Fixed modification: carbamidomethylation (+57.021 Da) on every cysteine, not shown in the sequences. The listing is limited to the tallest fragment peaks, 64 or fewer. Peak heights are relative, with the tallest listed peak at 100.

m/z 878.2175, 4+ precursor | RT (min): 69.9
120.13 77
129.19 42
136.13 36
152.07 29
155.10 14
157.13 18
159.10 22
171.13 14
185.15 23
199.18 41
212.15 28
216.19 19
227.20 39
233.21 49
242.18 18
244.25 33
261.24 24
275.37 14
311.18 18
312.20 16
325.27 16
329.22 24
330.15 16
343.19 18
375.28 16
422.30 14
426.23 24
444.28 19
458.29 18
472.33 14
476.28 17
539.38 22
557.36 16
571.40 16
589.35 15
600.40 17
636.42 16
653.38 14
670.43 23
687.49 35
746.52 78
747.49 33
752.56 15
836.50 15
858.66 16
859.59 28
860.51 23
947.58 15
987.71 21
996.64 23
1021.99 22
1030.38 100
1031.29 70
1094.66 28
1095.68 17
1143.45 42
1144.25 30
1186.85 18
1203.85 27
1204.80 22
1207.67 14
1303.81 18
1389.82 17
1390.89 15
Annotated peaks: y2 275.37, y3 422.30, y5²⁺ 325.27, y6 746.52, y7 859.59, y8 987.71, y10 1203.85, y11 1389.82, y17²⁺ 1030.38, y17³⁺ 687.49, y18²⁺ 1094.66, y19²⁺ 1143.45, y20²⁺ 1186.85, b2 261.24, b3 375.28, b4 476.28, b5 589.35, b6 752.56, y1-H2O 129.19, b4-H2O 458.29, b5-H2O 571.40, b7-NH3 836.50, b11-H2O 1207.67, a2 233.21, F immonium 120.13, Y immonium 136.13, W immonium 159.10, y6 M+1 747.49, y10 M+1 1204.80, y11 M+1 1390.89
Call: FLNTLYTMGPSPEPNMTILWSEKLPLNFKK (confidence 90%)
Chemical formula: C164H253N37O44S2; Monoisotopic mass: 3508.8139 Da; Precursor mass error: +7.7 ppm; Bonds covered: 17 of 29; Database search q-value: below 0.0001; From protein: Formate acetyltransferase 1 (pflB, P09373); Neutral mass: 3508.841 Da; Order not shown by the fragments: F1-L2, T7-P10, P14-L19, S21-E22, L26-N27

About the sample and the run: The sample was prepared from Escherichia coli. Sample details: material: cell pellet; medium: Mueller-Hinton II broth; time: overnight culture. The proteins were cleaved with trypsin. Spectra were acquired by HCD fragmentation; the instrument was Orbitrap Fusion Lumos. Expect fragment mass errors of up to 0.5 m/z.